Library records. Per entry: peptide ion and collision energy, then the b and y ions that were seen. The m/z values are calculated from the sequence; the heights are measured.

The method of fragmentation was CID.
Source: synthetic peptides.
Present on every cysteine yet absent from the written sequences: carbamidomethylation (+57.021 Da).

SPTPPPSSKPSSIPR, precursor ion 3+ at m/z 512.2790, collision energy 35
175.119 <1> y1, 185.092 <4> b2
193.132 <1> y3(2+), 236.648 <1> y4(2+)
272.172 <1> y2, 280.164 <1> y5(2+)
286.140 <4> b3, 328.690 <6> y6(2+)
383.193 <1> b4, 385.256 <12> y3
392.737 <1> y7(2+), 436.253 <1> y8(2+)
440.232 <1> b9(2+), 472.288 <1> y4
479.769 <1> y9(2+), 480.245 <1> b5
528.296 <13> y10(2+), 532.275 <1> b11(2+)
559.320 <1> y5, 575.791 <1> b12(2+)
576.822 <25> y11(2+), 577.298 <18> b6
625.349 <100> y12(2+), 632.333 <2> b13(2+)
656.373 <6> y6, 664.330 <1> b7
675.872 <33> y13(2+), 680.859 <1> b14(2+)
724.399 <1> y14(2+), 751.362 <1> b8
784.468 <1> y7, 871.500 <1> y8
879.457 <1> b9, 958.532 <1> y9
1055.584 <1> y10, 1152.637 <1> y11

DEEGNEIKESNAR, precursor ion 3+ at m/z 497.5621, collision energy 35
175.119 <1> y1, 224.119 <1> y4(2+)
245.077 <27> b2, 246.156 <3> y2
288.640 <1> y5(2+), 352.688 <6> y6(2+)
360.199 <3> y3, 374.119 <6> b3
409.230 <8> y7(2+), 431.141 <3> b4
447.231 <4> y4, 458.206 <3> b8(2+)
473.751 <6> y8(2+), 522.728 <1> b9(2+)
530.773 <5> y9(2+), 559.283 <38> y10(2+)
566.244 <2> b10(2+), 576.274 <5> y5
623.805 <100> y11(2+), 674.226 <2> b6
688.326 <1> y12(2+), 704.369 <1> y6
787.310 <2> b7, 817.453 <1> y7
915.405 <1> b8, 1044.448 <1> b9
1131.480 <1> b10

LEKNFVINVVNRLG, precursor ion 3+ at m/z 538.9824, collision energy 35
173.116 <1> y3(2+), 186.118 <4> b3(2+)
189.123 <3> y2, 230.137 <1> y4(2+)
243.134 <6> b2, 243.140 <6> b4(2+)
279.672 <3> y5(2+), 329.206 <4> y6(2+)
345.224 <4> y3, 366.208 <7> b6(2+)
371.229 <2> b3, 386.227 <14> y7(2+)
422.750 <16> b7(2+), 442.769 <16> y8(2+)
459.267 <42> y4, 479.771 <30> b8(2+)
485.272 <2> b4, 492.303 <4> y9(2+)
529.306 <77> b9(2+), 558.336 <100> y5
565.838 <2> y10(2+), 578.840 <15> b10(2+)
622.859 <2> y11(2+), 632.340 <3> b5
635.861 <3> b11(2+), 657.404 <17> y6
686.907 <19> y12(2+), 713.912 <34> b12(2+)
731.409 <16> b6, 751.428 <4> y13(2+)
770.454 <2> b13(2+), 771.447 <26> y7
844.493 <16> b7, 884.531 <3> y8
958.536 <4> b8, 983.600 <1> y9
1057.604 <2> b9, 1156.672 <1> b10
1244.711 <1> y11

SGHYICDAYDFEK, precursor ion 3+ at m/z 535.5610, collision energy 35
212.116 <1> y3(2+), 223.095 <1> b4(2+)
269.629 <1> y4(2+), 276.155 <6> y2
279.637 <1> b5(2+), 282.120 <1> b3
351.161 <13> y5(2+), 359.652 <17> b6(2+)
386.679 <8> y6(2+), 417.166 <35> b7(2+)
423.224 <13> y3, 444.193 <20> y7(2+)
445.183 <3> b4, 452.685 <72> b8(2+)
524.208 <22> y8(2+), 538.251 <4> y4
558.267 <14> b5, 580.750 <1> y9(2+)
591.730 <5> b10(2+), 662.282 <1> y10(2+)
665.264 <2> b11(2+), 701.314 <100> y5
718.298 <7> b6, 729.785 <7> b12(2+)
730.811 <1> y11(2+), 759.322 <1> y12(2+)
772.351 <22> y6, 833.325 <9> b7
887.378 <29> y7, 904.362 <13> b8
1047.409 <1> y8, 1067.425 <1> b9
1182.452 <1> b10, 1329.521 <1> b11

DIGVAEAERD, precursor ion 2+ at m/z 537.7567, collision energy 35
229.118 <13> b2, 286.140 <18> b3
290.146 <8> y2, 310.138 <1> y5(2+)
345.656 <2> y6(2+), 385.208 <32> b4
395.190 <1> y7(2+), 419.188 <10> y3
456.245 <30> b5, 471.238 <100> b9(2+)
480.243 <17> y9(2+), 490.226 <18> y4
585.288 <9> b6, 619.268 <24> y5
656.325 <6> b7, 690.305 <90> y6
785.368 <4> b8, 789.374 <5> y7
846.395 <40> y8, 941.469 <4> b9
959.479 <1> y9

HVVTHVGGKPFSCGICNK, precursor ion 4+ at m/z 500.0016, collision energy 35
147.113 <1> y1, 192.108 <1> b5(3+)
211.097 <1> y3(2+), 219.129 <1> b4(2+)
225.131 <1> b6(3+), 237.135 <11> b2
244.138 <1> b7(3+), 261.156 <2> y2
263.145 <1> b8(3+), 267.639 <1> y4(2+)
287.658 <45> b5(2+), 296.150 <1> y5(2+)
336.203 <2> b3, 337.193 <19> b6(2+)
338.194 <3> b10(3+), 365.703 <3> b7(2+)
376.165 <1> y6(2+), 387.217 <5> b11(3+)
394.214 <2> b8(2+), 404.195 <1> y10(3+)
416.228 <2> b12(3+), 421.186 <7> y3
423.202 <1> y11(3+), 437.251 <7> b4
458.262 <3> b9(2+), 469.571 <6> b13(3+)
475.232 <12> y13(3+), 488.579 <5> b14(3+)
520.919 <10> y14(3+), 526.273 <6> b15(3+)
534.270 <2> y4, 541.742 <4> y9(2+)
554.601 <3> y15(3+), 574.310 <29> b5
579.617 <1> b16(3+), 580.322 <3> b11(2+)
587.624 <28> y16(3+), 591.292 <10> y5
605.789 <1> y10(2+), 617.631 <5> b17(3+)
620.647 <22> y17(3+), 623.838 <4> b12(2+)
634.300 <7> y11(2+), 662.810 <100> y12(2+)
673.378 <2> b6, 703.854 <3> b13(2+)
712.345 <45> y13(2+), 730.399 <1> b7
751.323 <4> y6, 780.874 <1> y14(2+)
787.421 <1> b8, 788.906 <5> b15(2+)
831.398 <1> y15(2+), 838.355 <4> y7
868.922 <1> b16(2+), 925.943 <1> b17(2+)
985.423 <1> y8, 1012.569 <1> b10
1082.476 <10> y9, 1324.614 <1> y12

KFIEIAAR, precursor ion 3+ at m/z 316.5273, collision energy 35
159.100 <66> y3(2+), 175.119 <100> y1
195.131 <1> b3(2+), 215.642 <23> y4(2+)
246.156 <45> y2, 259.652 <25> b4(2+)
276.171 <5> b2, 280.164 <9> y5(2+)
316.194 <1> b5(2+), 317.193 <2> y3
336.706 <1> y6(2+), 351.713 <47> b6(2+)
387.231 <7> b7(2+), 389.255 <18> b3
410.240 <4> y7(2+), 430.277 <23> y4
518.297 <90> b4, 559.320 <2> y5
631.381 <14> b5

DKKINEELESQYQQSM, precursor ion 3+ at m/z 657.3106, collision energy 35
186.616 <1> b3(2+), 237.090 <10> y2
243.158 <1> b4(2+), 244.129 <1> b2
300.179 <1> b5(2+), 365.149 <7> y3
372.224 <1> b3, 429.222 <4> b7(2+)
485.764 <10> b8(2+), 493.208 <6> y4
599.351 <4> b5, 728.394 <2> b6
739.362 <31> b12(2+), 784.329 <5> y6
857.436 <2> b7, 863.901 <2> y14(2+)
867.421 <100> b14(2+), 871.361 <17> y7
910.937 <73> b15(2+), 927.949 <1> y15(2+)
970.520 <2> b8, 1000.404 <4> y8
1099.563 <1> b9, 1113.488 <1> y9
1186.595 <1> b10, 1242.531 <1> y10
1314.654 <1> b11, 1371.573 <1> y11
1477.717 <1> b12, 1605.776 <1> b13

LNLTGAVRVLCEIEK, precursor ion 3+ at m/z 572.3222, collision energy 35
195.123 <1> y3(2+), 228.134 <20> b2
276.155 <1> y2, 339.660 <1> y5(2+)
341.218 <7> b3, 389.239 <1> y3
396.202 <1> y6(2+), 413.251 <1> b8(2+)
442.266 <4> b4, 445.736 <1> y7(2+)
462.785 <2> b9(2+), 499.287 <1> b5
518.282 <1> y4, 519.327 <1> b10(2+)
523.787 <2> y8(2+), 573.321 <1> y9(2+)
599.342 <1> b11(2+), 608.840 <4> y10(2+)
637.350 <63> y11(2+), 663.864 <1> b12(2+)
669.393 <1> b7, 678.313 <3> y5
687.874 <65> y12(2+), 744.416 <100> y13(2+)
784.927 <1> b14(2+), 791.397 <2> y6
801.438 <21> y14(2+), 825.494 <1> b8
890.465 <2> y7, 924.562 <1> b9
1037.647 <1> b10, 1046.566 <1> y8
1374.741 <1> y12

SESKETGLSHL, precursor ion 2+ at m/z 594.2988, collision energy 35
217.082 <8> b2, 269.161 <17> y2
281.129 <2> b5(2+), 304.114 <6> b3
314.177 <1> y6(2+), 356.193 <20> y3
360.164 <9> b7(2+), 432.209 <5> b4
442.745 <14> y8(2+), 460.222 <9> b9(2+)
469.277 <15> y4, 486.261 <97> y9(2+)
526.298 <27> y5, 528.751 <100> b10(2+)
550.783 <16> y10(2+), 561.251 <67> b5
627.346 <35> y6, 662.299 <11> b6
719.321 <8> b7, 756.389 <46> y7
832.405 <16> b8, 884.484 <16> y8
919.437 <22> b9, 971.516 <17> y9
1056.496 <7> b10, 1100.558 <1> y10

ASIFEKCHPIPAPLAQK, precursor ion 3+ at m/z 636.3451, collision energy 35
230.150 <1> y4(2+), 272.160 <2> b3
275.171 <2> y2, 314.195 <1> y6(2+)
338.687 <1> b6(2+), 346.208 <3> y3
362.721 <4> y7(2+), 419.229 <1> b4
419.263 <1> y8(2+), 459.293 <3> y4
487.232 <12> b8(2+), 535.758 <11> b9(2+)
536.319 <7> y10(2+), 548.271 <3> b5
556.345 <9> y5, 592.300 <91> b10(2+)
616.334 <8> y11(2+), 627.382 <42> y6
640.826 <1> b11(2+), 676.345 <4> b12(2+)
676.366 <4> b6, 680.382 <7> y12(2+)
724.435 <100> y7, 744.903 <8> y13(2+)
781.413 <3> b14(2+), 816.932 <4> b15(2+)
818.437 <22> y14(2+), 836.397 <2> b7
837.519 <2> y8, 874.979 <2> y15(2+)
880.961 <13> b16(2+), 918.495 <1> y16(2+)
934.572 <7> y9, 973.456 <17> b8
1070.509 <1> b9, 1071.631 <2> y10
1183.593 <1> b10, 1231.662 <1> y11
1351.683 <1> b12, 1448.735 <1> b13

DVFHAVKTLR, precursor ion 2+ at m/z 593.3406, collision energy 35
175.119 <7> y1, 215.103 <4> b2
288.203 <5> y2, 335.171 <2> b6(2+)
344.229 <4> y6(2+), 362.171 <2> b3
389.251 <19> y3, 399.219 <3> b7(2+)
412.759 <81> y7(2+), 486.293 <100> y8(2+)
499.230 <24> b4, 506.285 <6> b9(2+)
517.346 <32> y4, 535.827 <69> y9(2+)
570.267 <44> b5, 616.414 <47> y5
669.336 <22> b6, 687.451 <77> y6
797.430 <6> b7, 824.510 <31> y7
898.478 <2> b8, 971.578 <18> y8
1011.562 <7> b9

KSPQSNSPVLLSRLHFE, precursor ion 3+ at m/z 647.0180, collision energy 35
216.134 <14> b2, 221.126 <1> b4(2+)
273.140 <1> y4(2+), 295.129 <74> y2
313.187 <5> b3, 351.190 <2> y5(2+)
365.180 <6> b7(2+), 413.706 <8> b8(2+)
432.188 <38> y3, 441.246 <8> b4
451.248 <18> y7(2+), 463.241 <6> b9(2+)
507.790 <30> y8(2+), 519.783 <4> b10(2+)
528.278 <5> b5, 545.272 <17> y4
557.324 <2> y9(2+), 576.325 <100> b11(2+)
605.851 <38> y10(2+), 642.321 <6> b6
697.891 <30> b13(2+), 701.373 <15> y5
729.353 <13> b7, 749.904 <61> y13(2+)
788.405 <56> y6, 826.405 <6> b8
901.489 <48> y7, 905.976 <13> y16(2+)
925.474 <26> b9, 1014.573 <22> y8
1038.558 <12> b10, 1113.641 <3> y9
1151.642 <1> b11, 1210.694 <4> y10
1238.674 <1> b12, 1297.726 <1> y11
1411.769 <1> y12

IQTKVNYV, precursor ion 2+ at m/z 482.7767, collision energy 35
236.150 <1> b4(2+), 242.150 <38> b2
281.150 <10> y2, 343.198 <9> b3
362.205 <2> y6(2+), 395.193 <3> y3
424.237 <74> b7(2+), 426.235 <8> y7(2+)
471.293 <3> b4, 494.261 <2> y4
570.361 <4> b5, 622.356 <6> y5
684.404 <10> b6, 723.404 <100> y6
847.467 <40> b7, 851.462 <6> y7